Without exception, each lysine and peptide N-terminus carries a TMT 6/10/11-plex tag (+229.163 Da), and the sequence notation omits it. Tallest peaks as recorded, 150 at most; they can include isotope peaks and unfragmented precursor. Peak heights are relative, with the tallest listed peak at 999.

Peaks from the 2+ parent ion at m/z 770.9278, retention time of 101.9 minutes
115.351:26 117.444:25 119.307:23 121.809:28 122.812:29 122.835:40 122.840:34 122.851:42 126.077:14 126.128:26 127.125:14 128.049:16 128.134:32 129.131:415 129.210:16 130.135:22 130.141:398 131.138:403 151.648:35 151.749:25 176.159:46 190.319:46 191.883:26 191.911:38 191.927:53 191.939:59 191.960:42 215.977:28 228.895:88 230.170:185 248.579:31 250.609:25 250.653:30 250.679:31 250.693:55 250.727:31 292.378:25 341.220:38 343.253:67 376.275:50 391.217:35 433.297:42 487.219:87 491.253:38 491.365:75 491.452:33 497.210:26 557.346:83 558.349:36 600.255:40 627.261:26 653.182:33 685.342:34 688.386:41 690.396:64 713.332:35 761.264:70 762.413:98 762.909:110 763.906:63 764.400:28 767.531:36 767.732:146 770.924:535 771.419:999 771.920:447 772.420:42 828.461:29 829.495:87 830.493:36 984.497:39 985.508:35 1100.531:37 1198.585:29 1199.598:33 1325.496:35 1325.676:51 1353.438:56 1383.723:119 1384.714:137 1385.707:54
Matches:
- LVDMYGEAGK | 99%
Molecular formula: C63[13C]8H115N13[15N]2O20S; Protein: Signal recognition particle receptor FtsY (ftsY, A0AB74IC83); Protein positions: 101-110; Protein's organism: Lacticaseibacillus rhamnosus; Measured neutral mass: 1539.841 Da
Assigned peaks: y1 = 376.28, y2 = 433.30, y5 = 690.40, y7 = 984.50, y9 = 1198.59, b1 = 343.25, b3 = 557.35, b4 = 688.39, precursor-NH3²⁺ = 762.41, precursor²⁺ = 770.92, tag ion = 230.17, reporter ion = 126.13, reporter ion = 127.13, reporter ion = 128.13, reporter ion = 129.13, reporter ion = 130.14, reporter ion = 130.14, reporter ion = 131.14, b3 isotope = 558.35, precursor-NH3²⁺ isotope = 762.91, y7 isotope = 985.51, y9 isotope = 1199.60

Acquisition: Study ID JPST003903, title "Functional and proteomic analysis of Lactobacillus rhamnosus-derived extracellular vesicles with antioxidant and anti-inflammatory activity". This one is from Lacticaseibacillus rhamnosus. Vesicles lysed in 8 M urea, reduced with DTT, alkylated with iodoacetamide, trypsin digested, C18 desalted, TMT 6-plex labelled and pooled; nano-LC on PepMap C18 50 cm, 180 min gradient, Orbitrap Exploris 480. The proteins underwent trypsin digestion. Fragmentation mode: HCD.